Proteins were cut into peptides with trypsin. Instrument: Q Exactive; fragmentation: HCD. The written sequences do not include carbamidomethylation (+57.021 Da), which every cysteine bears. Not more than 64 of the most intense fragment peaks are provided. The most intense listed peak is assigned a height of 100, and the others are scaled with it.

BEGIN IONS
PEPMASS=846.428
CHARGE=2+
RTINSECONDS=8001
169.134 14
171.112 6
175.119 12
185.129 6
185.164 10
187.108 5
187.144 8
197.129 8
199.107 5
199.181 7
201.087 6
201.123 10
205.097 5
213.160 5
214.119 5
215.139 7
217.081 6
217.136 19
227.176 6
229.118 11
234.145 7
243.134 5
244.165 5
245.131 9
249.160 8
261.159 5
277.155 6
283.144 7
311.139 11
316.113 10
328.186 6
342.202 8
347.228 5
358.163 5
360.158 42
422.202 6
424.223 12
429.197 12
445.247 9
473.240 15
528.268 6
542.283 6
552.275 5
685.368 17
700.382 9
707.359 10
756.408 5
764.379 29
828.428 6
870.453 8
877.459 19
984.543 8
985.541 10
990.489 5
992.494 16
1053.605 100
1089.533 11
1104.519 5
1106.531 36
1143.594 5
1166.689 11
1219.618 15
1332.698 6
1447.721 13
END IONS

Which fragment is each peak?
234.145	y2+ +SK
347.228	y3+ +L
707.359	y7+
764.379	y8+ +G
877.459	y9+ +L
992.494	y10+ +D
1106.531	y11+ +N
1219.618	y12+ +L
1332.698	y13+ +L
1447.721	y14+ +D
245.131	b2+ +IM
360.158	b3+ +D
473.240	b4+ +L
217.136	a2+
445.247	a4+
342.202	int(DLL)

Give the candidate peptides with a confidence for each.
{"IMDLLNDLGGSTDLSK": 0.99}

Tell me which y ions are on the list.
y2, y3, y7, y8, y9, y10, y11, y12, y13 and y14.